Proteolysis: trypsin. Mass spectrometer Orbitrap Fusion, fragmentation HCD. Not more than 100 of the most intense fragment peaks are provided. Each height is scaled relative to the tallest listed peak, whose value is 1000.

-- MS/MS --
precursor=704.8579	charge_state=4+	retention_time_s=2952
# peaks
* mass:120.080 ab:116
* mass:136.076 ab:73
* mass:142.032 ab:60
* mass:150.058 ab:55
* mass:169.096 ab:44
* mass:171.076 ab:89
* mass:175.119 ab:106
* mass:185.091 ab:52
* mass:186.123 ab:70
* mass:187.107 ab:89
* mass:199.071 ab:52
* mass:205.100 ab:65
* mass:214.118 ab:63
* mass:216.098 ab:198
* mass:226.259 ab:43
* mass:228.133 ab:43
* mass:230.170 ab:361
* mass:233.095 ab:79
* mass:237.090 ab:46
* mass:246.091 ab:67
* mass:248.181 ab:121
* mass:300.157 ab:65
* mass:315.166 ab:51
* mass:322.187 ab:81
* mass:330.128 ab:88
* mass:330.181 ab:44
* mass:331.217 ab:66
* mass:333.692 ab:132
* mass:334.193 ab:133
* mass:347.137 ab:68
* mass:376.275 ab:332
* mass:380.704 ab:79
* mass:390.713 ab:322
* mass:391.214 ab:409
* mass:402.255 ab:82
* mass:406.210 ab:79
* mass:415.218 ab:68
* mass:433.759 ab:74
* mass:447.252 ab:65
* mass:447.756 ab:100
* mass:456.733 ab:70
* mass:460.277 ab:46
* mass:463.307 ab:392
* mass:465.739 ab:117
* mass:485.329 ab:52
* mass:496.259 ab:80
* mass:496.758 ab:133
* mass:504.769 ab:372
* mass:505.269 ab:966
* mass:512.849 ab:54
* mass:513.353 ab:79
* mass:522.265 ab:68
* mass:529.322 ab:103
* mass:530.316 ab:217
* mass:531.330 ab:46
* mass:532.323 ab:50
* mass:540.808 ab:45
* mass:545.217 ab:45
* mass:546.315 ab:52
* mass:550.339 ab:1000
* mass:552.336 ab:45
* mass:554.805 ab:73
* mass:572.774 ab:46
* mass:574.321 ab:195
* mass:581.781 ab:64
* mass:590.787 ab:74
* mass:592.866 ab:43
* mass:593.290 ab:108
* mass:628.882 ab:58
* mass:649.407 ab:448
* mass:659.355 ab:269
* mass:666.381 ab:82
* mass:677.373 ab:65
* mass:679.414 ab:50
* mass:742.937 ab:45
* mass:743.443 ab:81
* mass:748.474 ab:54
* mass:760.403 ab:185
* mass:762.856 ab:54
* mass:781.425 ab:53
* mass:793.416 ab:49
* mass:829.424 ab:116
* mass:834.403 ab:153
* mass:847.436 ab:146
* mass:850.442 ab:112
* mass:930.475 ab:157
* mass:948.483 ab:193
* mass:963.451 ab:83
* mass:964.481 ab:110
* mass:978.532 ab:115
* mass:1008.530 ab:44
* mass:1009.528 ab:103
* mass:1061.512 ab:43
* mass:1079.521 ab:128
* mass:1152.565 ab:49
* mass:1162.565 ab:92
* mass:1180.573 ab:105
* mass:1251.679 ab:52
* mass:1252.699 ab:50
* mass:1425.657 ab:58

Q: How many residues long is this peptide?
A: 22 residues.

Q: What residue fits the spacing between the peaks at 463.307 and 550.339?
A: gap=87.032; residue=serine (S); residue mass=87.032

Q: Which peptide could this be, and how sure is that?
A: [TMT6plex]-TAQETSTMTMNVSQVDDVVSSK[TMT6plex] - high, 99%

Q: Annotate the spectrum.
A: 376.28: y(1)+, 463.31: y(2)+, 550.34: y(3)+, 649.41: y(4)+, 748.47: y(5)+, 978.53: y(7)+, 331.22: b(1)+, 402.26: b(2)+, 530.32: b(3)+, 659.36: b(4)+, 760.40: b(5)+, 847.44: b(6)+, 948.48: b(7)+, 1079.52: b(8)+, 1180.57: b(9)+, 1425.66: b(11)+, 829.42: b(6)-H2O+, 930.48: b(7)-H2O+, 1061.51: b(8)-H2O+, 1162.57: b(9)-H2O+, 315.17: int. VSQ, 330.13: int. VDD, 347.14: int. TMN, 230.17: cleaved tag

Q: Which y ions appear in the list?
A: y1, y2, y3, y4, y5 and y7.